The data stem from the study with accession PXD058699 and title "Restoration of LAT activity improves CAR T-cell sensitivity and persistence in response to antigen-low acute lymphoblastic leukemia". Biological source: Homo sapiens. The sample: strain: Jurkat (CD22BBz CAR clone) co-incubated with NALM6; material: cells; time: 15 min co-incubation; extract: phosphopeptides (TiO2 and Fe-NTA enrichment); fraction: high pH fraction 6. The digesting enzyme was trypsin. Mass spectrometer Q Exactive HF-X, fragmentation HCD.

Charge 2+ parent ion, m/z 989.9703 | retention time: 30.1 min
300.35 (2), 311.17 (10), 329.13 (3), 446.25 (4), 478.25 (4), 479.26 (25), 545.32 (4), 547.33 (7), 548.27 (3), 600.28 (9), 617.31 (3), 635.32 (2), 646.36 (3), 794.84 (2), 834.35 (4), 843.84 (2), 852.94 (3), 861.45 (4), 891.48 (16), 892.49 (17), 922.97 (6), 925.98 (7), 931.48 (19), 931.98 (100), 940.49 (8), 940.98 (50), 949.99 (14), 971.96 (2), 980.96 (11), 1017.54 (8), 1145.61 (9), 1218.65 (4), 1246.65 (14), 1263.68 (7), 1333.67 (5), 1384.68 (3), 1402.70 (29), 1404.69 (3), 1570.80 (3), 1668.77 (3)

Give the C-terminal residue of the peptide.
K = lysine.

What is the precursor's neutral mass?
Mass (neutral) 1977.926 Da, computed as (m/z − 1.00728) × 2.

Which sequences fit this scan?
- R[Label:13C(6)]GPEVTSQGVQTSS[Phospho]PAC[Carbamidomethyl]K[Label:2H(4)]: 98%

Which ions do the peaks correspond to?
mz,ion
311.17,y2
479.26,y4
834.35,y7
446.25,b4
545.32,b5
646.36,b6
861.45,b8
1017.54,b10
1145.61,b11
1246.65,b12
1333.67,b13
1668.77,b16
548.27,y5-98
635.32,y6-98
1402.70,b14-98
1570.80,b16-98
940.98,p-98^2+
980.96,p-18^2+
329.13,int PAC[Carbamidomethyl]